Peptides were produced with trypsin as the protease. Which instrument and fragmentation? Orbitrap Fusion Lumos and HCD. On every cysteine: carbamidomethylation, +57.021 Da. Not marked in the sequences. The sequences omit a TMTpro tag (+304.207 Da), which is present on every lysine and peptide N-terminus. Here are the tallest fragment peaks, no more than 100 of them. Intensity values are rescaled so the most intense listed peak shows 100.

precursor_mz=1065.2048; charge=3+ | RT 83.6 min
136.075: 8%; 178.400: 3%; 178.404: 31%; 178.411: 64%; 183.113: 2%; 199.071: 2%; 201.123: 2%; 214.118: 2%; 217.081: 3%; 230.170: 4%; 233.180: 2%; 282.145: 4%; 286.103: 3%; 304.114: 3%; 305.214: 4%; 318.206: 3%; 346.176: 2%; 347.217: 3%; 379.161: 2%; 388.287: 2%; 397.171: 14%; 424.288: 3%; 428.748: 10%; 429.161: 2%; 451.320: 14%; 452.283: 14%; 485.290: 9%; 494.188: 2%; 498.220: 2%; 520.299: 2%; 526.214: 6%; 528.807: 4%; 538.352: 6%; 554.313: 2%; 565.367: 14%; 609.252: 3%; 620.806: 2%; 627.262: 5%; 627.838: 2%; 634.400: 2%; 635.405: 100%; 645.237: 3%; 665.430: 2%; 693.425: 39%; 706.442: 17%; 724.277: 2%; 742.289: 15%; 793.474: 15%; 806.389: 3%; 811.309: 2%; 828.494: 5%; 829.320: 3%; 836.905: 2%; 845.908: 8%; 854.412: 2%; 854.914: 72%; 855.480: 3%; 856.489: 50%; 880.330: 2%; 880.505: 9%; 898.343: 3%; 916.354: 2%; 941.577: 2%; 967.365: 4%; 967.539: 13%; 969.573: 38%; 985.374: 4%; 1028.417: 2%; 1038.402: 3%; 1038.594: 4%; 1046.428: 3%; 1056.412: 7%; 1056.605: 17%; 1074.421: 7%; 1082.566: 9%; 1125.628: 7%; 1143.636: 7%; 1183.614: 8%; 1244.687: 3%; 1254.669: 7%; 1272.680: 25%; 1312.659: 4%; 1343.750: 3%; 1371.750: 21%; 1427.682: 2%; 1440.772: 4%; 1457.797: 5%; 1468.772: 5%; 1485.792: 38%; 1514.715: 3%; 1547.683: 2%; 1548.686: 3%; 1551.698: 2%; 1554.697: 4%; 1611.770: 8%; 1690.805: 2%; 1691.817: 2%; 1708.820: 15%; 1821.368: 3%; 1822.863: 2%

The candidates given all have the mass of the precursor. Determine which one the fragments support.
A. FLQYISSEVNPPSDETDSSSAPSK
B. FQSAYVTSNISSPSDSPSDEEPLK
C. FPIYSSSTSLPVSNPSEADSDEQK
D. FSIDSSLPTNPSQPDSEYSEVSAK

A, peptide FLQYISSEVNPPSDETDSSSAPSK. The b and y ion matches total 28 for A, 3 for B, 2 for C and 2 for D.

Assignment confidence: 0.99
Annotated peaks:
mz,ion
136.075,imm(Y)
183.113,internal IS-H2O
199.071,internal SE-H2O
201.123,internal IS
214.118,internal VN
217.081,internal SE
282.145,internal PPS
286.103,internal SSE-H2O
304.114,internal SSE
305.214,cleaved tag
318.206,y3^2
397.171,internal PPSD
424.288,a1
429.161,internal PSDE
451.320,y1
452.283,b1
526.214,internal PPSDE
538.352,y2
565.367,b2
627.262,internal PPSDET
635.405,y3
645.237,internal PSDETD
665.430,a3
693.425,b3
706.442,y4
793.474,y5
806.389,y13^2
828.494,a4
845.908,y14-H2O^2
854.914,y14^2
856.489,b4
880.505,y6
941.577,a5
967.539,y7
969.573,b5
1038.594,b6-H2O
1056.605,b6
1082.566,y8
1125.628,b7-H2O
1143.636,b7
1183.614,y9
1244.687,a8
1254.669,b8-H2O
1272.680,b8
1312.659,y10
1343.750,a9
1371.750,b9
1427.682,y11
1457.797,a10
1468.772,b10-NH3
1485.792,b10
1514.715,y12
1611.770,y13
1690.805,y14-H2O
1691.817,y14-H2O isotope
1708.820,y14
1822.863,y15